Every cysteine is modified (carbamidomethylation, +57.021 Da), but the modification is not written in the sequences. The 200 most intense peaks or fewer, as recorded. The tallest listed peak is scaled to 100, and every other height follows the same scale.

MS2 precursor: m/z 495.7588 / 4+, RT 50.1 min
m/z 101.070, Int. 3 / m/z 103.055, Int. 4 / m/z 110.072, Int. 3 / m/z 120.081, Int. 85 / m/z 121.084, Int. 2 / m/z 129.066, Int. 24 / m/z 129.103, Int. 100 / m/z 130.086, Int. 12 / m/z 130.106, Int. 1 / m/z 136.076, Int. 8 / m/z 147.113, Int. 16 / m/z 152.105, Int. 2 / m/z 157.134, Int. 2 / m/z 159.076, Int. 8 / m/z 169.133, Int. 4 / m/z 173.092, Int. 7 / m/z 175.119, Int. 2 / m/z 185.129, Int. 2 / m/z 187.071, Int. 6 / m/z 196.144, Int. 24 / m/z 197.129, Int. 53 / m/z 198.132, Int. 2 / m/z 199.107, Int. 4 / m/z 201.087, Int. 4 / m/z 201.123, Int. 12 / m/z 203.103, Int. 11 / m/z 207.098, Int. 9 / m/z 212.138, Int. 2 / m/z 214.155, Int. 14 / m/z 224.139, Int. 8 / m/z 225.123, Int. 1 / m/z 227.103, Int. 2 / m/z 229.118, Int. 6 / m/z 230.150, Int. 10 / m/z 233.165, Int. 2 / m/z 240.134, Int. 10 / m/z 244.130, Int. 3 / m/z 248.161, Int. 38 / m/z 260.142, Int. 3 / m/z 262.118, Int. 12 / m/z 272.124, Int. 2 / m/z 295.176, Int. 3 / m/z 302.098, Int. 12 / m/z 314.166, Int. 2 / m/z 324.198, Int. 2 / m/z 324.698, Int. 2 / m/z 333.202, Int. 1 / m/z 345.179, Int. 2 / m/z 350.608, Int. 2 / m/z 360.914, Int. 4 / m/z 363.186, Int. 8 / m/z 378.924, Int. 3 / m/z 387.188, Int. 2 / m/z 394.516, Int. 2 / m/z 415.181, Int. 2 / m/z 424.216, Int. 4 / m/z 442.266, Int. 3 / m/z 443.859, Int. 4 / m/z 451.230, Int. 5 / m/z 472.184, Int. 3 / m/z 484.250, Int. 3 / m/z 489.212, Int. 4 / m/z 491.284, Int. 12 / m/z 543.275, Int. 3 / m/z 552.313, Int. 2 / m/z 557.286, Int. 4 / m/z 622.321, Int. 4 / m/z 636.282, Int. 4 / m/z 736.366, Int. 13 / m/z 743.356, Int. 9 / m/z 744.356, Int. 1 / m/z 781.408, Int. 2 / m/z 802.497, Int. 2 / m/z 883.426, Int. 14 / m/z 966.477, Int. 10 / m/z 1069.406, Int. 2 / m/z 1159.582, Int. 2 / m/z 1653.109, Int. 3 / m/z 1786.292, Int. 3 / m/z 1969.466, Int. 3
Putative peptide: QIAEKLDADIFNMKDTK
How sure: high
Mods: none; Elemental formula: C86H142N22O29S; Share of listed intensity explained: 57%; Backbone bonds with an ion: 7 of 16; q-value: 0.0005; Source protein: Flavodoxin (FUT82_06030, A0A0B7GVF8); Location: 21-37; Precursor neutral mass: 1979.006 Da
Peaks accounted for: 129.103 (y1-18), 120.081 (imm. F), 248.161 (y2), 147.113 (y1), 214.155 (a2), 883.426 (y7), 736.366 (y6), 302.098 (internal DAD), 130.086 (y1-17), 491.284 (y4), 230.150 (y2-18), 966.477 (b9-18), 224.139 (b2-18), 363.186 (y3), 173.092 (y3-18(2+)), 622.321 (y5), 489.212 (internal NMKD), 424.216 (b4-18), 101.070 (a1), 295.176 (b3-18), 442.266 (internal IAEK), 415.181 (internal LDAD), 121.084 (imm. F 13C), 552.313 (b5-18), 781.408 (b7-17), 345.179 (y3-18), 333.202 (b6-18(2+)), 225.123 (b2-17), 130.106 (y1-18 13C)

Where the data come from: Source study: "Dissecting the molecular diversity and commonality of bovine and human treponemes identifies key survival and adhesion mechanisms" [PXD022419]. Experimental condition: material: cell pellet. Enzyme: trypsin. MS instrument: Q Exactive.